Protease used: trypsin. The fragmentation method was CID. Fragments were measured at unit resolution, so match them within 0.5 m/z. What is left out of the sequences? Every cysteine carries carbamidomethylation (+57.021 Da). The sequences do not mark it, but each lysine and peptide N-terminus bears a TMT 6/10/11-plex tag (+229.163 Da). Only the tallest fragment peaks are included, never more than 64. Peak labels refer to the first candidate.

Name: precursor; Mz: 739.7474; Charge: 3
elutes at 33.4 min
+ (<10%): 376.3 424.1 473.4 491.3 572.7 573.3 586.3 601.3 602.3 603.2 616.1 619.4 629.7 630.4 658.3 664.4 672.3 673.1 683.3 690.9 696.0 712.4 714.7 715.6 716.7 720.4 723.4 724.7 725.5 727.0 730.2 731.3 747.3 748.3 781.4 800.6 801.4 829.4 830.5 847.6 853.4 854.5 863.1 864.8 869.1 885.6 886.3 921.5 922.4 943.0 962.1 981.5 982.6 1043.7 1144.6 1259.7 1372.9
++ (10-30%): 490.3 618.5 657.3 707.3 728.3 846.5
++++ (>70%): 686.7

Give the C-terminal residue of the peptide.
Residue: lysine (K).

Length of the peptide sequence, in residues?
Length: 15 residues.

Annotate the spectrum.
ion	m/z
y1	376.3
y2	490.3
b3	586.3
y3-NH3	601.3
y3	618.5
y3 isotope	619.4
b4	657.3
b4 isotope	658.3
b10^2	686.7
y4	747.3
b12^2	800.6
y5-NH3	829.4
y5-NH3 isotope	830.5
y5	846.5
y5 isotope	847.6
b6	853.4
b6 isotope	854.5
b7	981.5
b8	1144.6

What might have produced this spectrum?
QEVAPVQYNIVEQNK
Estimated probability: 99%